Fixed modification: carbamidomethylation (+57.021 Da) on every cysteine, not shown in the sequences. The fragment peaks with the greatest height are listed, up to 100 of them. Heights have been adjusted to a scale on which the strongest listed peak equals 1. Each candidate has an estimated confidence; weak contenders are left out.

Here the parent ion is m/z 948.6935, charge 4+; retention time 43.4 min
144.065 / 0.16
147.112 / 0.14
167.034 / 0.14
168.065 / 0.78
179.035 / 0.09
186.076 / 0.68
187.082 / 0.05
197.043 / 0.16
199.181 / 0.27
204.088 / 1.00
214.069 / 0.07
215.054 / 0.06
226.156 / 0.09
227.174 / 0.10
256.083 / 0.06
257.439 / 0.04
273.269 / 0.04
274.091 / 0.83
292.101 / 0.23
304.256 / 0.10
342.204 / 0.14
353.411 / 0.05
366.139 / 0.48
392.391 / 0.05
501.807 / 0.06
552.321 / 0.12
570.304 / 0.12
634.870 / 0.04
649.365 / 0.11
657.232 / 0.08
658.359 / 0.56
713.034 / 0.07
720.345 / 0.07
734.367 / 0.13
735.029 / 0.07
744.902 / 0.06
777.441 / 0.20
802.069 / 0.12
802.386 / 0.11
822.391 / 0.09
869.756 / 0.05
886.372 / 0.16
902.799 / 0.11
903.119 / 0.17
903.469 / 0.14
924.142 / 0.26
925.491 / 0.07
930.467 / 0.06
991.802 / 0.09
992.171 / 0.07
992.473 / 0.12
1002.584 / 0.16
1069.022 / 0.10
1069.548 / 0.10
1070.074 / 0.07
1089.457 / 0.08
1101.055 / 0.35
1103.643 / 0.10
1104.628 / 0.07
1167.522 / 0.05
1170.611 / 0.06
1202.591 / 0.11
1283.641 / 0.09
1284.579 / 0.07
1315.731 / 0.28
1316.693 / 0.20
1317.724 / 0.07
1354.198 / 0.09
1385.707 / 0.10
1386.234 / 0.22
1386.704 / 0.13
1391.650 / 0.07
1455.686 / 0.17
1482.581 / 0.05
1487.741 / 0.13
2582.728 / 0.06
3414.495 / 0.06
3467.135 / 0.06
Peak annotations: nothing assigned
Peptide: unknown
Precursor neutral mass: 3790.745 Da

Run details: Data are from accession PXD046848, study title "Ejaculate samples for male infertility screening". Derived from Homo sapiens. Enzymatic digestion was performed using trypsin. Instrument: Q Exactive HF.